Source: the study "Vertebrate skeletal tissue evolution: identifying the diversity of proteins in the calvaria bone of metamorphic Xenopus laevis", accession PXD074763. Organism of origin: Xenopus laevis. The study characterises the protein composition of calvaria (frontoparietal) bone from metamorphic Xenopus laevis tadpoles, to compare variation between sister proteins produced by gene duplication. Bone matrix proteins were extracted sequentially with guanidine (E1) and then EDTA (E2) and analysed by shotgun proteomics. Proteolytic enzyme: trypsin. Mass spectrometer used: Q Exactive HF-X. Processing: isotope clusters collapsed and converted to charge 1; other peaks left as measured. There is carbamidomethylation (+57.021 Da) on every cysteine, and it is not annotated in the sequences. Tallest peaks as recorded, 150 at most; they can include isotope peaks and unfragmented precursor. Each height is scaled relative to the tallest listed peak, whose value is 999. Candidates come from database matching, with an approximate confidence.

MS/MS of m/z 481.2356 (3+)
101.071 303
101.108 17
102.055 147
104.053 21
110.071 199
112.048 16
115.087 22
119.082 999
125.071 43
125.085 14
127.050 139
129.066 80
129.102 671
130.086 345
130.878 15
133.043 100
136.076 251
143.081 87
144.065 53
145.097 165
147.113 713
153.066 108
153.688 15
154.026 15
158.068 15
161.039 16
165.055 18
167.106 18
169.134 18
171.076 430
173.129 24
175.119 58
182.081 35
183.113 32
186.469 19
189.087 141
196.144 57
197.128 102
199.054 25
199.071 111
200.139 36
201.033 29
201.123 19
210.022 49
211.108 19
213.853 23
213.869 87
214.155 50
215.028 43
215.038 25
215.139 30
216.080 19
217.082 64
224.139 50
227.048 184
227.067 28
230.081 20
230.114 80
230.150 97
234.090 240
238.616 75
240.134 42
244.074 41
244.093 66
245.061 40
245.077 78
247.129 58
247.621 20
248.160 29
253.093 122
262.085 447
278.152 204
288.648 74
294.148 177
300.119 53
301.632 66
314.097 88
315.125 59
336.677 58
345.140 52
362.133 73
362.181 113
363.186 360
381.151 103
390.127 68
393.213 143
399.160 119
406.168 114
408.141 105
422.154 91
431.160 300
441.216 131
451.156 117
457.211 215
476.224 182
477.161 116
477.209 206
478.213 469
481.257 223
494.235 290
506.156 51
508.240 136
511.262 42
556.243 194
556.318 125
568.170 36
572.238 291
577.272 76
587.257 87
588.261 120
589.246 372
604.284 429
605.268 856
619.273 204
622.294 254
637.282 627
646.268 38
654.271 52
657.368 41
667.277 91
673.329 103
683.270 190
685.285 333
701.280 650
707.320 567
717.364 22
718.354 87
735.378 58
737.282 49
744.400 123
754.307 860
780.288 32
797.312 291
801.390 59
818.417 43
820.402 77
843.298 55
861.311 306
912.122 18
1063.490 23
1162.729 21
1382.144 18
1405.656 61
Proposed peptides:
1) QIHDQLTQDSEK, probability 99%
Modifications: none
Elemental formula: C59H96N18O24
Calculated monoisotopic mass: 1440.6845 Da
Matched intensity: 36%
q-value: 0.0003
Observed mass: 1440.685 Da
Fragment annotation: 101.071: a1 | 101.108: imm(K) | 102.055: imm(E) | 110.071: imm(H) | 129.102: y1-H2O | 130.086: y1-NH3 | 147.113: y1 | 214.155: a2 | 224.139: b2-H2O | 238.616: b4-H2O²⁺ | 247.621: b4²⁺ | 345.140: int TQD | 362.181: b3-NH3 | 363.186: y3 | 381.151: int HDQ | 476.224: b4-H2O | 477.209: b4-NH3 | 478.213: y4 | 494.235: b4 | 588.261: y5-H2O | 589.246: y5-NH3 | 604.284: b5-H2O | 605.268: b5-NH3 | 622.294: b5 | 707.320: y6 | 717.364: b6-H2O | 718.354: b6-NH3 | 735.378: b6 | 818.417: b7-H2O | 820.402: y7 | 1063.490: y9